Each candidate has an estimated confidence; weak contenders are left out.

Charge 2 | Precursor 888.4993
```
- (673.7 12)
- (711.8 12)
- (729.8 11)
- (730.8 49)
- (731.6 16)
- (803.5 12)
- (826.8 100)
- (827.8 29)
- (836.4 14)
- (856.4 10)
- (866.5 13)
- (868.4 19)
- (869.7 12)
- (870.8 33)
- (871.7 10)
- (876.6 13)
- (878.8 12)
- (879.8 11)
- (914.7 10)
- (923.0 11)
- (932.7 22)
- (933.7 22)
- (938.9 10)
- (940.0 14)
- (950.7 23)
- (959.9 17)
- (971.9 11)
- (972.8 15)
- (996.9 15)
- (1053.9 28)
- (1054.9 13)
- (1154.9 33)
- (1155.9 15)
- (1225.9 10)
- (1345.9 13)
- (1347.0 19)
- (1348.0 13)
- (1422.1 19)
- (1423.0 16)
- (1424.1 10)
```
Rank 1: LSNSGYTGGIPGSIVLLK (90%)
Mods: none | Elemental formula: C80H134N20O25 | Error: +0.6 ppm | Matched intensity: 41% | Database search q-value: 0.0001 | Measured neutral mass: 1774.984 Da | Residues the ladder does not order: L1-Y6, G12-K18
Interpreted peaks:
m/z 729.8: y7+
m/z 826.8: y8+
m/z 827.8: y8+ M+1
m/z 932.7: b10-H2O+
m/z 940.0: y9+
m/z 950.7: b10+
m/z 996.9: y10+
m/z 1053.9: y11+
m/z 1054.9: y11+ M+1
m/z 1154.9: y12+
m/z 1155.9: y12+ M+1

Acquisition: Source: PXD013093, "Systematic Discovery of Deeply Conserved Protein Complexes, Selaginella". The specimen is from Selaginella moellendorffii. The sample: run type: fraction series; material: green tissue; extract: native protein extract, size exclusion chromatography; fraction: SEC fraction 26. For digestion, trypsin was used. Instrument used: Orbitrap Fusion Lumos. The fragment scans are low resolution (about ±0.5 m/z).